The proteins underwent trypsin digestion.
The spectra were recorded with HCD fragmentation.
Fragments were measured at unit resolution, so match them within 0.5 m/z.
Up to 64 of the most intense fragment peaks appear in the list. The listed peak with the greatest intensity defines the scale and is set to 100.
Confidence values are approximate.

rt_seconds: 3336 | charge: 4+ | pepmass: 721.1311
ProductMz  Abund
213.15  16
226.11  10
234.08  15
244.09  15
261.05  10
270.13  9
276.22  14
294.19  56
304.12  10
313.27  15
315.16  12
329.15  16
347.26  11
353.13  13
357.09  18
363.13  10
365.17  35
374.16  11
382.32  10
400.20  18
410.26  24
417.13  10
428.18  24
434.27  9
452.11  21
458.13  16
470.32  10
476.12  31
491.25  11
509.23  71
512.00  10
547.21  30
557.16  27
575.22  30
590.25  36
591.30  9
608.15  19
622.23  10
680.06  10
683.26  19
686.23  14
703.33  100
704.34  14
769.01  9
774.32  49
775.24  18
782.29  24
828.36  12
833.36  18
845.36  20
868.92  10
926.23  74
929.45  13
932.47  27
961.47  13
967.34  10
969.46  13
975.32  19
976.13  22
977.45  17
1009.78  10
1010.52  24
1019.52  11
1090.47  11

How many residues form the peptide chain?
A total of 28 residues.

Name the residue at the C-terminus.
Lysine (K)

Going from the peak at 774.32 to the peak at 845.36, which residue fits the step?
For a gap of 71.04, the match is alanine (A), with residue mass 71.04.

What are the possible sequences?
KLAPASDVFIEDLHEAGGVSAALNELSK, probability 0.99

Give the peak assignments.
234.08 y2, 313.27 b3, 329.15 y3-H2O, 347.26 y3, 410.26 b4, 458.13 y4-H2O, 476.12 y4, 590.25 y5, 591.30 y5+i, 683.26 b7, 686.23 y6-NH3, 703.33 y6, 704.34 y6+i, 769.01 b14²⁺, 774.32 y7, 775.24 y7+i, 782.29 b8, 828.36 y8-NH3, 833.36 b15²⁺, 845.36 y8, 868.92 b16²⁺, 926.23 b18²⁺, 929.45 b9, 932.47 y9, 975.32 b19²⁺, 977.45 y19²⁺, 1090.47 b22²⁺

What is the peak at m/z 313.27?
The identity of the m/z 313.27 peak is b3: the first 3 residues (KLA), charge 1+.

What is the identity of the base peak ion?
The peak at m/z 703.33 belongs to y6, i.e. the last 6 residues (LNELSK), charge 1+.

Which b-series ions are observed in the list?
b3, b4, b7, b8, b9, b14, b15, b16, b18, b19 and b22.

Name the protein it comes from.
Dihydroxy-acid dehydratase (ilvD, P51785), residues 306 to 333.